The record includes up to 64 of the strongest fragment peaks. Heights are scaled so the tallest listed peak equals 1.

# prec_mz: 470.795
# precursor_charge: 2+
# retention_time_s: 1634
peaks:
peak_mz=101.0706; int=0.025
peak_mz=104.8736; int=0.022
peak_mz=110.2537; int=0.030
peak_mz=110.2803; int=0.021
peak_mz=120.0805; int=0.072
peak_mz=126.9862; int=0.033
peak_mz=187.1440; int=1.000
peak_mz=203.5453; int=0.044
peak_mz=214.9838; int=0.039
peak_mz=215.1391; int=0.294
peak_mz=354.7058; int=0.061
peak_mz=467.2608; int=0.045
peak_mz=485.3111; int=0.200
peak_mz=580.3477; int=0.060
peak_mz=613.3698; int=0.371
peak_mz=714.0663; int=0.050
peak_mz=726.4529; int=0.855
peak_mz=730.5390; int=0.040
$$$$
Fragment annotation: 485.31 y4, 613.37 y6 +GA, 726.45 y7 +L, 215.14 b2 +TI, 187.14 a2, 101.07 immonium Q
Plausible peptides:
1. TILGAPQLK (0.90)
Mods: none
Calculated mass: 939.5753 Da
Matched intensity: 84%
Protein match: Vitamin B12-dependent ribonucleotide reductase (nrdJ, A0A0D8FYV7)
Residues the ladder does not order: T1-I2, G4-A5, P6-K9

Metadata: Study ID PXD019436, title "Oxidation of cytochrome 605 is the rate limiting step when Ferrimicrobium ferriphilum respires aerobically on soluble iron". The sample material stems from Ferrimicrobium acidiphilum DSM 19497. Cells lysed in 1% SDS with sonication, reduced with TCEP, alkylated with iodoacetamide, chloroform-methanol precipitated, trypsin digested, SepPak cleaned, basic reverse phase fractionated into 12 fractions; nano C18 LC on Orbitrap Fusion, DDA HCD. Experimental condition: strain: DSM 19497; material: cells. The sample was digested using trypsin. Which instrument and fragmentation? Orbitrap Fusion and HCD.